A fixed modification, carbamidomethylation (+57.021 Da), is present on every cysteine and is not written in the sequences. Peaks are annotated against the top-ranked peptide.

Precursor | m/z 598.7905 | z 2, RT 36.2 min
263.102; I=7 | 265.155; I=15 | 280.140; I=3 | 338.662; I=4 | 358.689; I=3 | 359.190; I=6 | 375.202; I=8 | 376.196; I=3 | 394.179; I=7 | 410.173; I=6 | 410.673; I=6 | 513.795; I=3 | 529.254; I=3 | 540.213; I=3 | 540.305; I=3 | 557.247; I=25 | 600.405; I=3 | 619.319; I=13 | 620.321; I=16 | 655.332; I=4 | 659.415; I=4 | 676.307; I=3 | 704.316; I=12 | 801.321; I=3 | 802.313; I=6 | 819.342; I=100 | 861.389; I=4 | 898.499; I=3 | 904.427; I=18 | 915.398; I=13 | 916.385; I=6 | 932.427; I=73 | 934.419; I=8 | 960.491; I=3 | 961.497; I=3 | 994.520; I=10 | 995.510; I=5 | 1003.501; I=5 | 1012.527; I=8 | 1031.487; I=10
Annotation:
- y2, 265.155
- b3, 280.140
- b4, 394.179
- b5, 557.247
- b6, 704.316
- b7, 819.342
- b7²⁺, 410.173
- b8, 932.427
- b9, 1031.487
- b7-NH3, 802.313
- b8-NH3, 915.398
- a5, 529.254
- a8, 904.427
- a9, 1003.501
- int(FD), 263.102
- b7²⁺ M+1, 410.673
Candidates, best first:
  AHANYFDLVF (prob. 0.99)
Mods: none | Molecular formula: C58H77N13O15 | Calculated monoisotopic mass: 1195.5662 Da | Mass error: +0.2 ppm | Share of listed intensity explained: 71% | Backbone bonds with an ion: 7 of 9 | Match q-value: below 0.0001 | Species: Myxococcus xanthus

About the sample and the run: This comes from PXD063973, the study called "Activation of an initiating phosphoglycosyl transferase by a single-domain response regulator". Material from Myxococcus xanthus DK 1622 was analysed. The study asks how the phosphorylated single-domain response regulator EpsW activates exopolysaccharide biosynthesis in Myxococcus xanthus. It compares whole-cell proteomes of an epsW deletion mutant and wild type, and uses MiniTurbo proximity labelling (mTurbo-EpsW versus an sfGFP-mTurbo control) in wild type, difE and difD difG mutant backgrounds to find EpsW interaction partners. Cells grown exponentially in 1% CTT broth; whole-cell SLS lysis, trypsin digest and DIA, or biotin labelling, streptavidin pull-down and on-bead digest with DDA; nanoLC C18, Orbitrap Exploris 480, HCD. Conditions of this sample: strain: DK1622 background; material: cells. The protease here was trypsin. The spectra come from Orbitrap Exploris 480, and fragmentation was by HCD.